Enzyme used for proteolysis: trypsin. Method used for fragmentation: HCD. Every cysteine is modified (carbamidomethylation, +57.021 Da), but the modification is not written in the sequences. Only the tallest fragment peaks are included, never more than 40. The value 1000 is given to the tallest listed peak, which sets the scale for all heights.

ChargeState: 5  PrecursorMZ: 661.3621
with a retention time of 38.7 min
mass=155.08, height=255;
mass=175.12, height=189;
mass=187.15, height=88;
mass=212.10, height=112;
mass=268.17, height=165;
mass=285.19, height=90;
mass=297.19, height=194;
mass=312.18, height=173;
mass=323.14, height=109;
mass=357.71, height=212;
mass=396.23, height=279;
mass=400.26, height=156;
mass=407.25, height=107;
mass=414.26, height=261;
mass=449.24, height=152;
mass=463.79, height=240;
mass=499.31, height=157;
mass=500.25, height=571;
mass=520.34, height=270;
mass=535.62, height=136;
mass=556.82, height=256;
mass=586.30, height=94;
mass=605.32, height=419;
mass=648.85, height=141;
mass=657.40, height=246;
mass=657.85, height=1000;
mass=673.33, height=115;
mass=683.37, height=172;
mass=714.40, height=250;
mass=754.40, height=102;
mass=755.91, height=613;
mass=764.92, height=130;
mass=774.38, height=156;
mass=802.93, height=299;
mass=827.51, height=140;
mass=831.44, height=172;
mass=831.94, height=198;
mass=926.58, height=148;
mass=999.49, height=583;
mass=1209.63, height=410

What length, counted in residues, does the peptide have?
It has 30 residues.

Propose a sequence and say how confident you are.
1. RHLLHGLVADSN[+0.9840]LTLGPGLQPLPQTSHHHR	99%

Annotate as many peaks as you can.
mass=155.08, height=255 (internal-GP);
mass=175.12, height=189 (y1+);
mass=187.15, height=88 (unknown);
mass=212.10, height=112 (internal-GPG);
mass=268.17, height=165 (internal-LGP);
mass=285.19, height=90 (unknown);
mass=297.19, height=194 (unknown);
mass=312.18, height=173 (y2+);
mass=323.14, height=109 (unknown);
mass=357.71, height=212 (b6++);
mass=396.23, height=279 (internal-PGLQ);
mass=400.26, height=156 (unknown);
mass=407.25, height=107 (b3+);
mass=414.26, height=261 (b7++);
mass=449.24, height=152 (y3+);
mass=463.79, height=240 (b8++);
mass=499.31, height=157 (b9++);
mass=500.25, height=571 (y8++);
mass=520.34, height=270 (b4+);
mass=535.62, height=136 (y14+++);
mass=556.82, height=256 (b10++);
mass=586.30, height=94 (y4+);
mass=605.32, height=419 (y10++);
mass=648.85, height=141 (b12-H2O++);
mass=657.40, height=246 (b5+);
mass=657.85, height=1000 (b12++);
mass=673.33, height=115 (y5+);
mass=683.37, height=172 (unknown);
mass=714.40, height=250 (b13++);
mass=754.40, height=102 (y13++);
mass=755.91, height=613 (b14-H2O++);
mass=764.92, height=130 (b14++);
mass=774.38, height=156 (y6+);
mass=802.93, height=299 (y14++);
mass=827.51, height=140 (b7+);
mass=831.44, height=172 (y15++);
mass=831.94, height=198 (y15++ isotope);
mass=926.58, height=148 (b8+);
mass=999.49, height=583 (y8+);
mass=1209.63, height=410 (y10+)

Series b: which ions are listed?
b3, b4, b5, b6, b7, b8, b9, b10, b12, b13 and b14.

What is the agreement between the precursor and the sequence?
Theoretical m/z = 661.3582, thus error = +5.9 ppm.

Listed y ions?
y1, y2, y3, y4, y5, y6, y8, y10, y13, y14 and y15.

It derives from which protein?
Insulin-like 3 (INSL3, P51460), residues 73 to 102.